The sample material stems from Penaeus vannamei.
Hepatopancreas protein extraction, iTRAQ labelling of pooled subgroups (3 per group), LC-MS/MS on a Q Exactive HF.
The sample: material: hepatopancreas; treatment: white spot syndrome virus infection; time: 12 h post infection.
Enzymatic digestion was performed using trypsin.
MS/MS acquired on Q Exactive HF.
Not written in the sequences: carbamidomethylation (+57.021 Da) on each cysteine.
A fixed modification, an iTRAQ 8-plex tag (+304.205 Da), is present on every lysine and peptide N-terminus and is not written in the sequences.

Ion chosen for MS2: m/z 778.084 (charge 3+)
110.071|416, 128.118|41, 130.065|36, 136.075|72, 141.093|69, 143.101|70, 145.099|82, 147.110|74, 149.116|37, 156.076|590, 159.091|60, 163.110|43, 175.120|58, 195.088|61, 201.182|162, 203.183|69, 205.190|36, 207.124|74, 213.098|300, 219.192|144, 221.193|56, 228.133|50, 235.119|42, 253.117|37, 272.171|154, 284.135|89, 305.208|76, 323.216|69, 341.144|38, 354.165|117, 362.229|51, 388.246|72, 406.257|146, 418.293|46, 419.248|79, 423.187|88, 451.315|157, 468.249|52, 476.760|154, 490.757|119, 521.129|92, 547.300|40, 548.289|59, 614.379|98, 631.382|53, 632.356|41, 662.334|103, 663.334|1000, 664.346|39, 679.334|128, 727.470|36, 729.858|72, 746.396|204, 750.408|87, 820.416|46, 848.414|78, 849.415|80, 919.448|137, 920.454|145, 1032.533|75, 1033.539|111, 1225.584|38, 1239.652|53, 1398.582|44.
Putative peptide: TPENPHLSYDFLYK
Certainty: high, 99%
Modifications: only the fixed ones; Theoretical neutral mass: 2331.2361 Da; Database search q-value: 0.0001; Termini: one end was not made by the enzyme; Order not shown by the fragments: P2-E3, P5-H6, S8-D10
Assignments: 451.315 is y1 +K, 614.379 is y2 +Y, 727.470 is y3 +L, 1239.652 is y7, 406.257 is b1 +T, 632.356 is b3 +PE, 746.396 is b4 +N, 490.757 is b6 2+ +PH, 547.300 is b7 2+ +L, 729.858 is b10 2+ +SYD, 663.334 is b9-H2O 2+, 341.144 is internal PEN, 110.071 is Imm-H, 136.075 is Imm-Y